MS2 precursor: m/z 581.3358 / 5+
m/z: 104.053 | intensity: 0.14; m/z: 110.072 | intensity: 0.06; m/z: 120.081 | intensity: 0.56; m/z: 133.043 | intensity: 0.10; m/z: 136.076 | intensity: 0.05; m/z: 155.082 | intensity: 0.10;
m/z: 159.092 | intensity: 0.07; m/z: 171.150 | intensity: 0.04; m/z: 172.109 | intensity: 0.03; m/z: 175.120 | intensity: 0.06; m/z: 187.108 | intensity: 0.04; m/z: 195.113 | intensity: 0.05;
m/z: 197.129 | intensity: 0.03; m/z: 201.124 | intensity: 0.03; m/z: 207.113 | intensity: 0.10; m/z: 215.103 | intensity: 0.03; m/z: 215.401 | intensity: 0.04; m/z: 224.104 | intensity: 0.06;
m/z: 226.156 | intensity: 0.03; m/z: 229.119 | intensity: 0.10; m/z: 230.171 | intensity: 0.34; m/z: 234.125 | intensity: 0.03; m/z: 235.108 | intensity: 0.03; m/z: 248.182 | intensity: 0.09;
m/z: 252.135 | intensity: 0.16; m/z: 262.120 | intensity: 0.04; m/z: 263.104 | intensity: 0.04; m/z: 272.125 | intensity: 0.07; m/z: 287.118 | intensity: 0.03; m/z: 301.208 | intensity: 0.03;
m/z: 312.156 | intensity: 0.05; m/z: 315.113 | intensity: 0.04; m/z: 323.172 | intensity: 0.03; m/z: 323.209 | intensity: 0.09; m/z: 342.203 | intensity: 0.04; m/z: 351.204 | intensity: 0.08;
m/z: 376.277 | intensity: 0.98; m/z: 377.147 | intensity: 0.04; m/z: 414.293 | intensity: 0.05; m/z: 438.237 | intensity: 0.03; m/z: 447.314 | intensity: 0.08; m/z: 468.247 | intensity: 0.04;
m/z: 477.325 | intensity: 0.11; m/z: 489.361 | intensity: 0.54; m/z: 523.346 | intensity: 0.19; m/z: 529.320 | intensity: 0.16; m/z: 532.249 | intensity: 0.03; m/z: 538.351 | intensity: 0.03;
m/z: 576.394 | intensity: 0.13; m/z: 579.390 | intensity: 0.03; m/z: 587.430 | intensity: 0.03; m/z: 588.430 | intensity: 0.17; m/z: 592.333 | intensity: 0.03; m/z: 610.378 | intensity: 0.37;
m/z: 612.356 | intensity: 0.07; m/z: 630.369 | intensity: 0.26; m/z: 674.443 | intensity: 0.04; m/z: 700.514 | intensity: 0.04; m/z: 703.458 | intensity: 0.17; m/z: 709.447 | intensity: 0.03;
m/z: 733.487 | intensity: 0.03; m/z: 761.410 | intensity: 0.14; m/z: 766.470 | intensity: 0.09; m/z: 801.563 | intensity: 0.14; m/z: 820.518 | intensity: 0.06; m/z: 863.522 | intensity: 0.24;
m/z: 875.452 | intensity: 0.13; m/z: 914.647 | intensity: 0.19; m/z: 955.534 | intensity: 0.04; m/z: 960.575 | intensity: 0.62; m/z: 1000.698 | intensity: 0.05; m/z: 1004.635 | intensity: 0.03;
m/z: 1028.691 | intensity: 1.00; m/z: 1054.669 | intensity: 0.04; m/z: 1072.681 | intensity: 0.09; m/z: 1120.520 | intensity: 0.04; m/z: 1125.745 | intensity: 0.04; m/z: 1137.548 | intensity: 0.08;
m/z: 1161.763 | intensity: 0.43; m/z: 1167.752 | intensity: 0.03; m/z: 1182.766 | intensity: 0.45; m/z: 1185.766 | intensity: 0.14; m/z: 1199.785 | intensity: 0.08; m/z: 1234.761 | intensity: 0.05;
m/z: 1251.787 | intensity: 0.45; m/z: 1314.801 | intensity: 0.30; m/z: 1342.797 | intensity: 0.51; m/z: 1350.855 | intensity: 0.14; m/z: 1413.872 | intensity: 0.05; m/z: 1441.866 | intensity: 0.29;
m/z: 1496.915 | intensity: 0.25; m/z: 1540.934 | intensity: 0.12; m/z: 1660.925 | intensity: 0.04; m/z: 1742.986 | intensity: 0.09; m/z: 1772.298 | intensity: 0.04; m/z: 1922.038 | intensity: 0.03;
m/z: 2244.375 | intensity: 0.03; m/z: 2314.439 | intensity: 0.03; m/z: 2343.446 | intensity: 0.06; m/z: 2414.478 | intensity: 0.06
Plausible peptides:
- [+229.1629]-K[+229.1629]ITINPGC[+57.0215]VVVDGMPPGVSFK[+229.1629] (99%)
Elemental formula: C123[13C]12H223N28[15N]3O34S2
Theoretical neutral mass: 2901.6429 Da
Precursor error: -0.1 ppm
Explained intensity: 57%
Cleavages seen: 17 of 20
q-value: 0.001
Neutral mass: 2901.643 Da
Fragment matches: 1028.691 is b5+ | 376.277 is y1+ | 960.575 is y7+ | 120.081 is imm(F) | 1342.797 is b8+ | 1182.766 is b7+ | 610.378 is y3+ | 230.171 is tag ion | 1314.801 is a8+ | 1441.866 is b9+ | 863.522 is y6+ | 523.346 is y2+ | 914.647 is b4+ | 252.135 is int PPG | 104.053 is imm(M) | 801.563 is b3+ | 1540.934 is b10+ | 133.043 is imm(C(cam)) | 155.082 is int PG | 207.113 is int SF-CO | 766.470 is y5+ | 351.204 is int PPGV | 272.125 is int VDG | 1413.872 is a9+ | 1000.698 is a5+ | 195.113 is int PP | 187.108 is int VS | 315.113 is int PGC[+57.0215] | 1125.745 is b6+ | 700.514 is b2+ | 709.447 is y4+ | 215.103 is int VD | 438.237 is int PPGVS | 235.108 is int SF | 587.430 is b1+

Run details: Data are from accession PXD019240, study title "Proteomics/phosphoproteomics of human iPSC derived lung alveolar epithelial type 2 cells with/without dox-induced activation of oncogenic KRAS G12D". Taxon: Homo sapiens. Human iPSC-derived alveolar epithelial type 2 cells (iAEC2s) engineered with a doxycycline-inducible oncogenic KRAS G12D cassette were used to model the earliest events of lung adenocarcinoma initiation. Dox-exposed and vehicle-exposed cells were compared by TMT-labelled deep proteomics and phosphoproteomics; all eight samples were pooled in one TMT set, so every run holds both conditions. Digestion enzyme: trypsin. Data were collected on Q Exactive HF-X. Fragment m/z values are singly charged equivalents where a charge could be assigned, and as recorded otherwise.